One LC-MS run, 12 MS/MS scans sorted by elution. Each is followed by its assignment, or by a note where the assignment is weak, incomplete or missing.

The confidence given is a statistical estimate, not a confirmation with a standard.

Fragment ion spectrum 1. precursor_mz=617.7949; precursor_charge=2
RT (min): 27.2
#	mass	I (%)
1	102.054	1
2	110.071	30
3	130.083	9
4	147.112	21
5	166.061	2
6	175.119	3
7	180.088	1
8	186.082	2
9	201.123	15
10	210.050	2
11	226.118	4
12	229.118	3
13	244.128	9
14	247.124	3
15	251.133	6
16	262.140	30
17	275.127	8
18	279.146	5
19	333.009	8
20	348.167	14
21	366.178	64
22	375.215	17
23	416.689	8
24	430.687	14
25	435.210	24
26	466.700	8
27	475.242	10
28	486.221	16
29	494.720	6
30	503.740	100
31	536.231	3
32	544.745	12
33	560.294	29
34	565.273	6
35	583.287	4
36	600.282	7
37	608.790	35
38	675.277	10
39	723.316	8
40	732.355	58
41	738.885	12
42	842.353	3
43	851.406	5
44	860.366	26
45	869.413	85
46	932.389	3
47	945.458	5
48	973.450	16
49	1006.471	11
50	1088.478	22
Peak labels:
- 147.112: y1 +K
- 262.140: y2 +D
- 732.355: y7
- 869.413: y8 +H
- 435.210: y8++
- 1006.471: y9 +H
- 503.740: y9++
- 229.118: b2 +DI
- 366.178: b3 +H
- 860.366: b8
- 430.687: b8++
- 973.450: b9 +L
- 1088.478: b10 +D
- 544.745: b10++
- 244.128: y2-H2O
- 851.406: y8-H2O
- 348.167: b3-H2O
- 842.353: b8-H2O
- 536.231: b10-NH3++
- 201.123: a2
- 945.458: a9
- 608.790: p-H2O++
- 275.127: internal-HH
- 110.071: immonium H
Proposed sequence: DIHHGDGQLDK
Match confidence: firm
Intensity explained: 76%
Bond coverage: 6 of 10
Order not fixed by the main ion series: D1-I2, G5-Q8

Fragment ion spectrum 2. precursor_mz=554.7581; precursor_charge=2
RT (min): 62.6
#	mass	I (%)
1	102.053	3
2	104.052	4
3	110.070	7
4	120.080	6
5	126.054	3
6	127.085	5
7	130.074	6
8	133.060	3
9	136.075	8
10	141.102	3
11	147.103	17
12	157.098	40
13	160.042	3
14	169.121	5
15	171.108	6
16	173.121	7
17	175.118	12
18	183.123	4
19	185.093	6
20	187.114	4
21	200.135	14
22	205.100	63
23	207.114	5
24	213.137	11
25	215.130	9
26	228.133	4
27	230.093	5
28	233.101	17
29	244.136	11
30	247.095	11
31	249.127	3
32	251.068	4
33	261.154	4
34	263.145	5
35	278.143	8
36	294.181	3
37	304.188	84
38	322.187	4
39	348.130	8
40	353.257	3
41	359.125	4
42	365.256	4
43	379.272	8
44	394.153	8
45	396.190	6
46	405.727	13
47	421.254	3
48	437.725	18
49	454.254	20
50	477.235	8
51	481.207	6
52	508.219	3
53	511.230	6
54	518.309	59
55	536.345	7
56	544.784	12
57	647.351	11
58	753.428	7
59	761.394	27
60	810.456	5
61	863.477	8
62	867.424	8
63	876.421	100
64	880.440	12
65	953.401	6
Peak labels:
- 175.118: y1 +R
- 322.187: y2 +F
- 421.254: y3 +V
- 518.309: y4 +P
- 647.351: y5 +E
- 761.394: y6 +N
- 876.421: y7 +D
- 205.100: a2
- 104.052: immonium M
- 120.080: immonium F
Proposed sequence: TMDNEPVFR
Match confidence: firm
Intensity explained: 36%
Bond coverage: 7 of 8
Order not fixed by the main ion series: T1-M2

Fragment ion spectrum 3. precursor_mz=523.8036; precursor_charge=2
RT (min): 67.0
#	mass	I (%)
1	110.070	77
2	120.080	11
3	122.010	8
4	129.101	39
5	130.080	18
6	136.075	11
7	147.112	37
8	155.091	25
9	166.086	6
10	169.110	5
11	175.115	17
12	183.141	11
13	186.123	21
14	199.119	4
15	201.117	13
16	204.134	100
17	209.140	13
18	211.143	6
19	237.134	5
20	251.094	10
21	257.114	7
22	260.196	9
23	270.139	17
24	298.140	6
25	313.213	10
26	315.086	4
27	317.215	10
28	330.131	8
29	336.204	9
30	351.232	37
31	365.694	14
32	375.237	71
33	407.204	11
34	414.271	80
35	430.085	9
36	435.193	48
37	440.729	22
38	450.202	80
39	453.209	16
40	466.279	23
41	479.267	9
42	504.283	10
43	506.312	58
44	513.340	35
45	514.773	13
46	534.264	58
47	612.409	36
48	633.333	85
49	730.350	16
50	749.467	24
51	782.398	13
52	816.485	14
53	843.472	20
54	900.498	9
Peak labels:
- 147.112: y1 +K
- 204.134: y2 +G
- 317.215: y3 +L
- 414.271: y4 +P
- 513.340: y5 +V
- 612.409: y6 +V
- 749.467: y7 +H
- 375.237: y7++
- 298.140: b3 +D[Dehydrated]SL
- 435.193: b4 +H
- 534.264: b5 +V
- 633.333: b6 +V
- 365.694: b7++ +P
- 843.472: b8 +L
- 900.498: b9 +G
- 129.101: y1-H2O
- 186.123: y2-H2O
- 407.204: a4
- 209.140: internal-HV-CO
- 211.143: internal-PL
- 237.134: internal-HV
- 336.204: internal-HVV
- 110.070: immonium H
Proposed sequence: D[Dehydrated]SLHVVPLGK
Match confidence: speculative
Next best: D[Dehydrated]SLHVVPIGK [speculative]; DS[Dehydrated]LHVVPLGK [speculative]

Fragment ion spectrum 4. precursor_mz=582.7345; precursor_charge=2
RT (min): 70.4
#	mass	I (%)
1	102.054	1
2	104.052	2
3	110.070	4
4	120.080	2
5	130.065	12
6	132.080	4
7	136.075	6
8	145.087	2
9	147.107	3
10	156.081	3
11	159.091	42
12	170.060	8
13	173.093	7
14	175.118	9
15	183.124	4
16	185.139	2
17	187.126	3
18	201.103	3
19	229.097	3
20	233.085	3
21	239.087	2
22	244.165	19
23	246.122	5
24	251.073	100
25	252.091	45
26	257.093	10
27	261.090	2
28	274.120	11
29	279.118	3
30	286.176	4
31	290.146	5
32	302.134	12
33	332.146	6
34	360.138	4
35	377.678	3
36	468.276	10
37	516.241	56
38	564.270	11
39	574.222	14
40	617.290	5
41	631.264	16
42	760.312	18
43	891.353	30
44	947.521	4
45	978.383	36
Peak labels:
- 175.118: y1 +R
- 290.146: y2 +D
- 516.241: y4 +PE
- 631.264: y5 +D
- 760.312: y6 +E
- 891.353: y7 +M
- 978.383: y8 +S
- 274.120: b2 +WS
- 246.122: a2
- 574.222: p-NH3++
- 261.090: internal-ME
- 102.054: immonium E
- 104.052: immonium M
- 159.091: immonium W
Proposed sequence: WSMEDPEDR
Match confidence: firm
Intensity explained: 45%
Bond coverage: 7 of 8
Order not fixed by the main ion series: P6-E7

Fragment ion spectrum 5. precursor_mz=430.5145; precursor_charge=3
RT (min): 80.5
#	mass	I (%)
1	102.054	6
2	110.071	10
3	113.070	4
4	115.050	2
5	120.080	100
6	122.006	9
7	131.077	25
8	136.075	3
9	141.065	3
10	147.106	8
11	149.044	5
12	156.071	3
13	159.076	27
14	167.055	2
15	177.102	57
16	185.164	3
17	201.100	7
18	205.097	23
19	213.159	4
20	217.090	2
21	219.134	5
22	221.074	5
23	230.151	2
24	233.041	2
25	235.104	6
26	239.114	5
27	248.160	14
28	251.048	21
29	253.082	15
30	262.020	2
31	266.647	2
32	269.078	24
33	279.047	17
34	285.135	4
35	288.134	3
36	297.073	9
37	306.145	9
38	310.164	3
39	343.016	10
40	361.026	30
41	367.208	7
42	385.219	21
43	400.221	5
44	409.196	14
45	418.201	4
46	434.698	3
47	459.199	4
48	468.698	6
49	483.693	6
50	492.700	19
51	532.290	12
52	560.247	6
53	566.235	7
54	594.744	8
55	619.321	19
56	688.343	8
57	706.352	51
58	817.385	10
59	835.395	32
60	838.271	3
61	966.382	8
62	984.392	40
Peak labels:
- 248.160: y2 +TK
- 385.219: y3 +H
- 532.290: y4 +F
- 266.647: y4++
- 619.321: y5 +S
- 310.164: y5++
- 706.352: y6 +S
- 835.395: y7 +E
- 418.201: y7++
- 984.392: y8 +C[Methylthio]
- 492.700: y8++
- 566.235: y9++ +F
- 594.744: y10++ +G
- 159.076: b2 +TG
- 306.145: b3 +F
- 230.151: y2-H2O
- 367.208: y3-H2O
- 688.343: y6-H2O
- 817.385: y7-H2O
- 409.196: y7-H2O++
- 966.382: y8-H2O
- 483.693: y8-H2O++
- 141.065: b2-H2O
- 288.134: b3-H2O
- 177.102: internal-GF-CO
- 205.097: internal-GF
- 239.114: internal-HT
- 269.078: internal-FC[Methylthio]-CO
- 279.047: internal-C[Methylthio]E
- 285.135: internal-FH
- 297.073: internal-FC[Methylthio]
- 459.199: internal-SSFH
- 102.054: immonium E
- 110.071: immonium H
- 120.080: immonium F
Proposed sequence: TGFC[Methylthio]ESSFHTK
Match confidence: firm
Intensity explained: 75%
Bond coverage: 9 of 10
Order not fixed by the main ion series: T10-K11

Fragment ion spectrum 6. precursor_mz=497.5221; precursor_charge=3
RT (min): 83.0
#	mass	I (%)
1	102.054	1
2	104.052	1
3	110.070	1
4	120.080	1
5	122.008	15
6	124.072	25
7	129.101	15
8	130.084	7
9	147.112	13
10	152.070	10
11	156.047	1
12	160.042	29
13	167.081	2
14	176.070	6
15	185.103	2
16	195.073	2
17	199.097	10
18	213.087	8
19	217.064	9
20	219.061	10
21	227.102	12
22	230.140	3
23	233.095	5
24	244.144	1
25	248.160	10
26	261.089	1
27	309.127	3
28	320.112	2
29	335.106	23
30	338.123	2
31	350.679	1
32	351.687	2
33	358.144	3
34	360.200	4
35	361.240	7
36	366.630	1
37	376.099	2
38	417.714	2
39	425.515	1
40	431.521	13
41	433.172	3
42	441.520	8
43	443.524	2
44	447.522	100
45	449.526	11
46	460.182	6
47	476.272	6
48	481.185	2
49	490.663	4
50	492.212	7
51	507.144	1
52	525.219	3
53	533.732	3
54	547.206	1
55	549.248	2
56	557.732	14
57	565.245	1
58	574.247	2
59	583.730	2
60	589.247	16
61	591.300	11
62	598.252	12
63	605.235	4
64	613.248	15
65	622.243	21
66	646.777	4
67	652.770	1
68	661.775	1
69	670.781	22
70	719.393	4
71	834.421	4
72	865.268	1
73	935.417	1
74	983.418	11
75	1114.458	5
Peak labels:
- 147.112: y1 +K
- 248.160: y2 +T
- 476.272: y4 +DL
- 591.300: y5 +D
- 719.393: y6 +K
- 360.200: y6++
- 834.421: y7 +D
- 417.714: y7++
- 983.418: y8 +C[Methylthio]
- 492.212: y8++
- 1114.458: y9 +M
- 557.732: y9++
- 670.781: y11++ +PE
- 447.522: y11+++
- 376.099: b3 +C[Methylthio]PE
- 507.144: b4 +M
- 129.101: y1-H2O
- 130.084: y1-NH3
- 351.687: y6-NH3++
- 613.248: y10-H2O++
- 661.775: y11-H2O++
- 122.008: a1
- 219.061: a2
- 358.144: internal-PEM
- 102.054: immonium E
- 104.052: immonium M
Proposed sequence: C[Methylthio]PEMC[Methylthio]DKDDLTK at M+1
Match confidence: firm
Intensity explained: 49%
Bond coverage: 9 of 11
Order not fixed by the main ion series: P2-E3, D9-L10

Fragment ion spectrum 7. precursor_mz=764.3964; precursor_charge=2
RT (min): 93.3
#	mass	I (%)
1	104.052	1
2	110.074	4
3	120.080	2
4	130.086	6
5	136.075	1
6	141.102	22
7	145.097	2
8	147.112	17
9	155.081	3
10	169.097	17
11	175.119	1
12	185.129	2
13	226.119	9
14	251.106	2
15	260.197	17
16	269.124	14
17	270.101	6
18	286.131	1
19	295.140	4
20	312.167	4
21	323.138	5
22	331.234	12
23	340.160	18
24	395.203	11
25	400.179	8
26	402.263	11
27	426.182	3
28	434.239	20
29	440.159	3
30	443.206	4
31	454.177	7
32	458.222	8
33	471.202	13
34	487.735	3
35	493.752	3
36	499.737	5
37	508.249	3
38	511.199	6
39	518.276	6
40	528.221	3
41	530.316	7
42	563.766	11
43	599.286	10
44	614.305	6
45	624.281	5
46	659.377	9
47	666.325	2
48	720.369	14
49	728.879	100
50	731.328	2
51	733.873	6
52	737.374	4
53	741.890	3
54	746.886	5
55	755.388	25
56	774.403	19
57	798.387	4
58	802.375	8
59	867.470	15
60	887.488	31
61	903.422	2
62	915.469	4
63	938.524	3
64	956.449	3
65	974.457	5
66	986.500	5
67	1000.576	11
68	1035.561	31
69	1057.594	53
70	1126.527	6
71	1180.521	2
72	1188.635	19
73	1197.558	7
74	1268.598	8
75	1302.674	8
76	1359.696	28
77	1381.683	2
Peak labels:
- 147.112: y1 +K
- 260.197: y2 +L
- 331.234: y3 +A
- 659.377: y6 +Q[Deamidated]QA
- 774.403: y7 +D
- 887.488: y8 +L
- 1000.576: y9 +L
- 1057.594: y10 +G
- 1188.635: y11 +M
- 1302.674: y12 +N
- 1359.696: y13 +G
- 728.879: y14++ +P
- 169.097: b2 +AP
- 226.119: b3 +G
- 340.160: b4 +N
- 471.202: b5 +M
- 528.221: b6 +G
- 1126.527: b11
- 1197.558: b12 +A
- 1268.598: b13 +A
- 1381.683: b14 +L
- 130.086: y1-NH3
- 720.369: y14-NH3++
- 323.138: b4-NH3
- 454.177: b5-NH3
- 511.199: b6-NH3
- 624.281: b7-NH3
- 737.374: b8-NH3
- 1180.521: b12-NH3
- 141.102: a2
- 312.167: a4
- 443.206: a5
- 755.388: p-H2O++
- 155.081: internal-PG
- 185.129: internal-AL
- 269.124: internal-PGN
- 104.052: immonium M
Proposed sequence: APGNMGLLDQ[Deamidated]QAALK
Match confidence: fair
Next best: APGNMGLLDQQ[Deamidated]AALK [speculative]
Localization is not certain.

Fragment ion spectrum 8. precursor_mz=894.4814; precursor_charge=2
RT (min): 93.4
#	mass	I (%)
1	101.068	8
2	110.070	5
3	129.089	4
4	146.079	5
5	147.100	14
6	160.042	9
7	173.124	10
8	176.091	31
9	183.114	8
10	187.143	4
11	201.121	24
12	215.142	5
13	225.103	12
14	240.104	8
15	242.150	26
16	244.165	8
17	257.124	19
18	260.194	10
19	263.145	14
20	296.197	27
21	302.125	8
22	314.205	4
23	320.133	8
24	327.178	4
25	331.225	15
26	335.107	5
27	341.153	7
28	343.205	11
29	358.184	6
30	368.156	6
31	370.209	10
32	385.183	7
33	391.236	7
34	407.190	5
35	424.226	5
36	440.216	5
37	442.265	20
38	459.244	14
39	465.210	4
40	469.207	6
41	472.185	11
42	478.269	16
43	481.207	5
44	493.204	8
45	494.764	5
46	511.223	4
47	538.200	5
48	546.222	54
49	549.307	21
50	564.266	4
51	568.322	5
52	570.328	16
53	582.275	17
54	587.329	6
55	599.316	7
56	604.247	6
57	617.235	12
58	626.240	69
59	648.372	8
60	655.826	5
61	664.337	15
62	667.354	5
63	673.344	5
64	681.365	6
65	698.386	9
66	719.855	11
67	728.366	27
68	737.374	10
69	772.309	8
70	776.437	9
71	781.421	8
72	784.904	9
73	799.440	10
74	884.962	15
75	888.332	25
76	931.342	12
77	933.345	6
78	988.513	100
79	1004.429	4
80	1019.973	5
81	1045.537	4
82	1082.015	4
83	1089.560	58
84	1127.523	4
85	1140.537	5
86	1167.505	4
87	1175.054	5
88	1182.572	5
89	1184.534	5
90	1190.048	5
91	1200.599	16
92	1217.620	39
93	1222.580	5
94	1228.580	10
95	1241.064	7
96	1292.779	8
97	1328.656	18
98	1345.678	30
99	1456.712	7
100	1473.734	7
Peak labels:
- 260.194: y2 +IK
- 391.236: y3 +M
- 478.269: y4 +S
- 549.307: y5 +A
- 648.372: y6 +V
- 776.437: y7 +Q
- 988.513: y9 +PD
- 494.764: y9++
- 1089.560: y10 +T
- 1217.620: y11 +Q
- 1345.678: y12 +Q
- 673.344: y12++
- 1473.734: y13 +Q
- 737.374: y13++
- 201.121: b2 +VT
- 314.205: b3 +L
- 442.265: b4 +Q
- 570.328: b5 +Q
- 698.386: b6 +Q
- 799.440: b7 +T
- 1200.599: y11-NH3
- 1328.656: y12-NH3
- 664.337: y12-H2O++
- 1456.712: y13-NH3
- 728.366: y13-H2O++
- 784.904: y14-H2O++
- 183.114: b2-H2O
- 296.197: b3-H2O
- 681.365: b6-NH3
- 781.421: b7-H2O
- 884.962: p-H2O++
- 242.150: internal-LQ
- 257.124: internal-QQ
- 370.209: internal-LQQ
- 385.183: internal-QQQ
- 440.216: internal-PDQV
Proposed sequence: VTLQQQTPDQVASMIK at M+1
Match confidence: good
Intensity explained: 51%
Bond coverage: 12 of 15
Order not fixed by the main ion series: V1-T2, P8-D9, I15-K16

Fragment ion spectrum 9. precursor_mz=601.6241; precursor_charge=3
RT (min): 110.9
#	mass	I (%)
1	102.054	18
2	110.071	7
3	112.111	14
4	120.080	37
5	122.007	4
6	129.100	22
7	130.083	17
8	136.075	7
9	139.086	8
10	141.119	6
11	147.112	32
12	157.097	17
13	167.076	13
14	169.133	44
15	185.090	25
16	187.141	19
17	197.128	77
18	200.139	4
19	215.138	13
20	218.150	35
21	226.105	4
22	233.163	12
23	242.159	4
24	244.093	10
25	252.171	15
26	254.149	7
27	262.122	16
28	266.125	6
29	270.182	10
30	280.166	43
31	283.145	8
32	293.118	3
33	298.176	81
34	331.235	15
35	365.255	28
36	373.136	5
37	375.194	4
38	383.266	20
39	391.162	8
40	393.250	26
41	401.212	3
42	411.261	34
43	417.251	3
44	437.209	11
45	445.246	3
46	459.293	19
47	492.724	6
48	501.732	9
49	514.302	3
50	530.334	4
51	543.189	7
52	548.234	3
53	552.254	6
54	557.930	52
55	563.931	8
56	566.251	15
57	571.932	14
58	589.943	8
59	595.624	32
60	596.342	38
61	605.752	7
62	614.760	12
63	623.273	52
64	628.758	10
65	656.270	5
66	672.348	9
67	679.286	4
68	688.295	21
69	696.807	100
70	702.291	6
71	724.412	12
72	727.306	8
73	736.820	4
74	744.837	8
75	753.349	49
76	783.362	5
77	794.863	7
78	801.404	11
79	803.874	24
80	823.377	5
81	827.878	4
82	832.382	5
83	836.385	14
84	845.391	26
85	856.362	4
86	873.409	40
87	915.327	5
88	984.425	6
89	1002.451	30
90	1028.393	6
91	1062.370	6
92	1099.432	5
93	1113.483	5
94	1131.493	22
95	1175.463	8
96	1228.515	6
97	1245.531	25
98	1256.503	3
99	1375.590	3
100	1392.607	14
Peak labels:
- 147.112: y1 +K
- 218.150: y2 +A
- 331.235: y3 +L
- 459.293: y4 +Q
- 724.412: y6 +QH
- 873.409: y7 +C[Methylthio]
- 437.209: y7++
- 1002.451: y8 +E
- 501.732: y8++
- 1131.493: y9 +E
- 566.251: y9++
- 1245.531: y10 +N
- 623.273: y10++
- 1392.607: y11 +F
- 696.807: y11++
- 753.349: y12++ +L
- 803.874: y13++ +T
- 832.382: y14++ +G
- 197.128: b2 +[Delta:H(2)C(2)]-LG
- 298.176: b3 +T
- 411.261: b4 +L
- 736.820: b12++
- 200.139: y2-H2O
- 492.724: y8-H2O++
- 1113.483: y9-H2O
- 1228.515: y10-NH3
- 614.760: y10-NH3++
- 1375.590: y11-NH3
- 688.295: y11-NH3++
- 744.837: y12-NH3++
- 794.863: y13-H2O++
- 823.377: y14-H2O++
- 280.166: b3-H2O
- 393.250: b4-H2O
- 112.111: a1
- 169.133: a2
- 270.182: a3
- 383.266: a4
- 595.624: p-H2O+++
- 215.138: internal-TL
- 244.093: internal-NE
- 266.125: internal-QH
- 373.136: internal-NEE
- 391.162: internal-FNE
- 102.054: immonium E
- 110.071: immonium H
- 120.080: immonium F
Proposed sequence: [Delta:H(2)C(2)]-LGTLFNEEC[Methylthio]QHQLAK
Match confidence: fair

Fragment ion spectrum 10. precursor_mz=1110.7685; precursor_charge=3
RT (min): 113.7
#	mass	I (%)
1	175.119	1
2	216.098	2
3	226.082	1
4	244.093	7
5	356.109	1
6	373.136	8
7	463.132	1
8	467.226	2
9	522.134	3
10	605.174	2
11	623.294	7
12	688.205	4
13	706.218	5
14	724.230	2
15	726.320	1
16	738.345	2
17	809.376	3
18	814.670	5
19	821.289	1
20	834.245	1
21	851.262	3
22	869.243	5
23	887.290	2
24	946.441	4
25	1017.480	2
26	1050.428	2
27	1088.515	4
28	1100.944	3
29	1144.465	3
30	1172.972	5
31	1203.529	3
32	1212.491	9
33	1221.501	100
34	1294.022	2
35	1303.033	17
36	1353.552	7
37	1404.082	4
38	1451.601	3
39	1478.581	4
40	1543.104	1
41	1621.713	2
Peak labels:
- 175.119: y1 +R
- 467.226: y3 +YE
- 738.345: y6 +DGV
- 809.376: y7 +A
- 946.441: y8 +H
- 1017.480: y9 +A
- 1088.515: y10 +A
- 1203.529: y11 +D
- 1451.601: y13 +C[Methylthio]V
- 1621.713: y15 +GL
- 1050.428: y19++
- 1100.944: y20++ +T
- 1144.465: y21++ +S
- 1172.972: y22++ +G
- 1221.501: y23++ +P
- 1303.033: y24++ +Y
- 1353.552: y25++ +T
- 1404.082: y26++ +T
- 1478.581: y27++ +C[Methylthio]
- 1543.104: y28++ +E
- 244.093: b2 +NE
- 373.136: b3 +E
- 522.134: b4 +C[Methylthio]
- 724.230: b6 +TT
- 887.290: b7 +Y
- 1212.491: y23-H2O++
- 1294.022: y24-H2O++
- 226.082: b2-H2O
- 356.109: b3-NH3
- 605.174: b5-H2O
- 706.218: b6-H2O
- 216.098: a2
Proposed sequence: NEEC[Methylthio]TTYPGSTC[Methylthio]NSQGLC[Methylthio]VDAAHADGVYER at M+2
Match confidence: firm
Intensity explained: 88%
Bond coverage: 20 of 29
Order not fixed by the main ion series: N1-E2, C12-Q15, G16-L17, C18-V19, D25-V27, Y28-E29

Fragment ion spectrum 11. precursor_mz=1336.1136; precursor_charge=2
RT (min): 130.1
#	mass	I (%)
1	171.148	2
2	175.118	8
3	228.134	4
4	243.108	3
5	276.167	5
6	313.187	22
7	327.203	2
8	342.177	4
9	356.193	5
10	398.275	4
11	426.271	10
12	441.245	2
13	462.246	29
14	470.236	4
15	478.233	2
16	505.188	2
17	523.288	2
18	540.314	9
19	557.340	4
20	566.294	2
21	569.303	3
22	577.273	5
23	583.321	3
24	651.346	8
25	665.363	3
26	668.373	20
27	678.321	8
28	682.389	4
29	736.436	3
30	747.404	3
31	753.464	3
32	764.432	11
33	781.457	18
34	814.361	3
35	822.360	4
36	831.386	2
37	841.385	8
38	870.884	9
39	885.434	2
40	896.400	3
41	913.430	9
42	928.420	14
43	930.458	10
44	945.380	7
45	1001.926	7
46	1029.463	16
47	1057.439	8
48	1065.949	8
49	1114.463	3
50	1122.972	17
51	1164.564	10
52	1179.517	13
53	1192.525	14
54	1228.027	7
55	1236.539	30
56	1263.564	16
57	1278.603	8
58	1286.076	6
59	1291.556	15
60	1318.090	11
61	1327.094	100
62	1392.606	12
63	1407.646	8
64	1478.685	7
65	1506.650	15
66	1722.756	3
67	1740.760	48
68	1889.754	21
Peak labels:
- 175.118: y1 +R
- 276.167: y2 +T
- 462.246: y3 +W
- 577.273: y4 +D
- 678.321: y5 +T
- 841.385: y6 +Y
- 928.420: y7 +S
- 1029.463: y8 +T
- 1192.525: y9 +Y
- 1263.564: y10 +A
- 1392.606: y11 +E
- 1506.650: y12 +N
- 822.360: y13++ +H
- 1740.760: y14 +P
- 870.884: y14++
- 1889.754: y15 +C[Methylthio]
- 945.380: y15++
- 1001.926: y16++ +L
- 1065.949: y17++ +Q
- 1122.972: y18++ +N
- 1179.517: y19++ +L
- 1236.539: y20++ +N
- 1286.076: y21++ +V
- 313.187: b3 +VVN
- 426.271: b4 +L
- 540.314: b5 +N
- 668.373: b6 +Q
- 781.457: b7 +L
- 930.458: b8 +C[Methylthio]
- 1164.564: b10 +PH
- 1278.603: b11 +N
- 1407.646: b12 +E
- 1478.685: b13 +A
- 1722.756: y14-H2O
- 1057.439: y17-NH3++
- 1114.463: y18-NH3++
- 1228.027: y20-NH3++
- 523.288: b5-NH3
- 651.346: b6-NH3
- 764.432: b7-NH3
- 913.430: b8-NH3
- 171.148: a2
- 398.275: a4
- 753.464: a7
- 1327.094: p-NH3++
- 228.134: internal-NL
- 243.108: internal-NQ
- 327.203: internal-VNL
- 342.177: internal-NLN
- 356.193: internal-LNQ
- 441.245: internal-VNLN
- 470.236: internal-NLNQ
- 505.188: internal-NQLC[Methylthio]
Proposed sequence: VVNLNQLC[Methylthio]PHNEAYTSYTDWTR at M+1
Match confidence: firm
Intensity explained: 91%
Bond coverage: 21 of 21
Order not fixed by the main ion series: none

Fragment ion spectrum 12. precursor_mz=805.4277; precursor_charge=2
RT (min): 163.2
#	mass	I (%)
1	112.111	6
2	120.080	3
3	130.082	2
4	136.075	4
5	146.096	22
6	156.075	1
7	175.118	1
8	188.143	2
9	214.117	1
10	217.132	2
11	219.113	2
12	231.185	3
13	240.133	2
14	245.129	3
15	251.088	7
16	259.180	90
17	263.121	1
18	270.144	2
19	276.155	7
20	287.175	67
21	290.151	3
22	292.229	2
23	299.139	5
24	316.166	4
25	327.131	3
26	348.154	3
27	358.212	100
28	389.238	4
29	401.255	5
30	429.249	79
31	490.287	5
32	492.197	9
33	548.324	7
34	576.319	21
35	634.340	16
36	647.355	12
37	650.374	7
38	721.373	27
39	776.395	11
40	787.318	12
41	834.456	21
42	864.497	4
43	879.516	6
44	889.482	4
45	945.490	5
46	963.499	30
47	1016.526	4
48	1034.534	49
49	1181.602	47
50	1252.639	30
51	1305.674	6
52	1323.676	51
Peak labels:
- 276.155: y2 +EK
- 389.238: y3 +I
- 490.287: y4 +T
- 634.340: y6 +GS
- 721.373: y7 +S
- 834.456: y8 +L
- 963.499: y9 +E
- 1034.534: y10 +A
- 1181.602: y11 +F
- 1252.639: y12 +A
- 1323.676: y13 +A
- 287.175: b2 +[Delta:H(2)C(2)]-IF
- 358.212: b3 +A
- 429.249: b4 +A
- 576.319: b5 +F
- 647.355: b6 +A
- 776.395: b7 +E
- 889.482: b8 +L
- 945.490: y9-H2O
- 1016.526: y10-H2O
- 1305.674: y13-H2O
- 112.111: a1
- 259.180: a2
- 401.255: a4
- 548.324: a5
- 219.113: internal-FA
- 290.151: internal-FAA
- 348.154: internal-FAE
- 120.080: immonium F
Proposed sequence: [Delta:H(2)C(2)]-IFAAFAELSGSTIEK
Match confidence: good
Intensity explained: 87%
Bond coverage: 11 of 14
Order not fixed by the main ion series: I1-F2, G10-S11, E14-K15

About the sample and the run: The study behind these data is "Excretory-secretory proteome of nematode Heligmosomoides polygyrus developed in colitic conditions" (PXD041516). Taxonomy: Heligmosomoides polygyrus bakeri. The study compares the excretory-secretory proteins of Heligmosomoides polygyrus bakeri fourth-stage larvae, males and females, that developed in mice with dextran sulphate sodium-induced colitis or in untreated control mice. Larvae were collected six days after infection, cultured by sex, and their secreted proteins identified by LC-MS/MS. Recorded for this sample: material: excretory-secretory products; time: L4 stage (6 days post infection). Digestion protease: trypsin. The instrument was LTQ Orbitrap Elite.